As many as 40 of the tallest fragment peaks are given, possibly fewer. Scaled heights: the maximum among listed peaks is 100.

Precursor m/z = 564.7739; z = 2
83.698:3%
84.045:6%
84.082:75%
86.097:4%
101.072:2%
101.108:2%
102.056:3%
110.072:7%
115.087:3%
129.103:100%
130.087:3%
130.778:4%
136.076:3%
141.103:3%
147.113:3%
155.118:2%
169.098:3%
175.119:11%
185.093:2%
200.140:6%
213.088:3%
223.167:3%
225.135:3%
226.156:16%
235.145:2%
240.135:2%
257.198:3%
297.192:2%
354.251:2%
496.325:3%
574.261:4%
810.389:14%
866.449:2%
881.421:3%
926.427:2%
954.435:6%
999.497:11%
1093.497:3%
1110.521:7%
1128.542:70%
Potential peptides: {"ETAPRHMMR": "90%"}
Modifications: none
Molecular formula: C45H77N17O13S2
Monoisotopic mass: 1127.5328 Da
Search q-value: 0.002
Protein match: YLP motif-containing protein 1 (YLPM1, P49750)
Location: 1988-1996
Species: Homo sapiens
Peak identities:
  175.119 y1
  574.261 y4
  999.497 y8
  954.435 b8
  810.389 y6-17
  881.421 y7-17
  213.088 b2-18
  102.056 a1
  926.427 a8
  1128.542 parent
  84.045 imm(E-18)
  110.072 imm(H)

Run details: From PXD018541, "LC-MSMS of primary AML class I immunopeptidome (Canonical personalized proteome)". The material is from Homo sapiens. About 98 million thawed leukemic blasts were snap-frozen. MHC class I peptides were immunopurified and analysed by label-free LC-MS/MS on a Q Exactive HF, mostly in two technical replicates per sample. Was there a digestion step? No, the peptides were measured without protease treatment. MS instrument: Q Exactive HF.